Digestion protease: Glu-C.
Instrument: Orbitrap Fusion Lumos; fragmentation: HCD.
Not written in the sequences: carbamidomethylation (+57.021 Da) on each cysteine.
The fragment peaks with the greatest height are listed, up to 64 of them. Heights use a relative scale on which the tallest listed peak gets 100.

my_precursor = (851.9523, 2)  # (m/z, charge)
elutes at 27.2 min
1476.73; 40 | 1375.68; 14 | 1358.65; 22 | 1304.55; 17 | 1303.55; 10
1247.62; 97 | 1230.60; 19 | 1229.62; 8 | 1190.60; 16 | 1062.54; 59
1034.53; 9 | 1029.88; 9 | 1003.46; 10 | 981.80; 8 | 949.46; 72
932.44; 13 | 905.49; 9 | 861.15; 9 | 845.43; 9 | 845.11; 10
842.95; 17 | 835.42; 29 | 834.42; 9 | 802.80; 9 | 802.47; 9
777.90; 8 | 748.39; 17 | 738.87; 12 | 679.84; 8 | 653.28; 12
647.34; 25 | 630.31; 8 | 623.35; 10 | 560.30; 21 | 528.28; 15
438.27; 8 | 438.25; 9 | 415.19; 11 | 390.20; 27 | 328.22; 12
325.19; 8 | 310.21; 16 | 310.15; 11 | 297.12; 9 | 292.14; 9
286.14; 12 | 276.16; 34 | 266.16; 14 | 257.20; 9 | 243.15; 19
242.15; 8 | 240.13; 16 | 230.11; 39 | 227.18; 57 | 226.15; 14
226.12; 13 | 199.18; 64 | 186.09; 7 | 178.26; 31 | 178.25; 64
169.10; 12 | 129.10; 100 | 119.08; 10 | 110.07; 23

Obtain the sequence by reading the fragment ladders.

The neutral mass of the precursor (m/z 851.9523, 2+) is 1701.890 Da.

y ions: C-terminus first, starting mass water plus a proton (19.018):
y2 276.16: +257.14 = a gap that fits E + K, or R + T (order open)
y3 390.20: +114.04 = N
y5 560.30: +170.10 = a gap that fits A + V, or G + L/I (order open)
y6 647.34: +87.04 = S
y7 748.39: +101.05 = T
y8 835.42: +87.03 = S
y9 949.46: +114.04 = N
y10 1062.54: +113.08 = L/I
y11 1190.60: +128.06 = Q
y12 1247.62: +57.02 = G
y13 1375.68: +128.06 = Q
y14 1476.73: +101.05 = T
The gap from the last y ion to the whole peptide (MH+) is 226.17, which corresponds to maybe L/I + L/I

From the N-terminus, the b series, with one proton (1.007) as its origin:
b2 227.18: +226.17 = maybe L/I + L/I
b3 328.22: +101.04 = T

These steps get as far as {226.17}TQGQLNSTS{170.10}N{257.14}, leaving the gaps open. Leu and Ile weigh the same, so both are written L.

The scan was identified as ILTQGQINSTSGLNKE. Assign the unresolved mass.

226.17 = IL (calculated 226.168)
170.10 = GL (calculated 170.106)
257.14 = KE (calculated 257.138)
Total: 1701.890 Da calculated, 1701.890 Da from the precursor.

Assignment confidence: near certain
Fragment matches:
m/z 186.09: internal-QG
m/z 199.18: a2
m/z 227.18: b2
m/z 230.11: internal-TQ
m/z 242.15: internal-QI
m/z 243.15: internal-NK
m/z 276.16: y2
m/z 310.21: b3-H2O
m/z 328.22: b3
m/z 390.20: y3
m/z 415.19: internal-TQGQ
m/z 438.27: b4-H2O
m/z 560.30: y5
m/z 623.35: b6-H2O
m/z 630.31: y6-NH3
m/z 647.34: y6
m/z 738.87: y14²⁺
m/z 748.39: y7
m/z 835.42: y8
m/z 842.95: precursor-H2O²⁺
m/z 932.44: y9-NH3
m/z 949.46: y9
m/z 1062.54: y10
m/z 1190.60: y11
m/z 1229.62: y12-H2O
m/z 1230.60: y12-NH3
m/z 1247.62: y12
m/z 1358.65: y13-NH3
m/z 1375.68: y13
m/z 1476.73: y14